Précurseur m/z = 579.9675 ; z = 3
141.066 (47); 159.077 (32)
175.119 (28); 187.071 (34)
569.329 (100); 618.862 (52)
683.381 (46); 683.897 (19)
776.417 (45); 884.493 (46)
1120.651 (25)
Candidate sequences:
- ADGEEVPRPLQASNVR | 0.90
Chemical formula: C72H120N24O26; Error: +0.1 ppm; Intensity explained: 81%; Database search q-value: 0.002; Source protein: Large ribosomal subunit protein uL24 (rpl24, A0A558GB52); Protein positions: 83-98; Organism: Haloferax volcanii; Observed mass: 1736.881 Da
Assigned peaks: 159.08 -> a(2); 175.12 -> y(1); 187.07 -> b(2); 569.33 -> y(10) 2+; 618.86 -> y(11) 2+; 683.38 -> y(12) 2+; 776.42 -> y(14) 2+; 884.49 -> y(8)

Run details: The sample analysed here came from Haloferax volcanii. Peptides were generated by digestion with trypsin. Instrument used: LTQ Orbitrap Velos. Fragmentation used: HCD.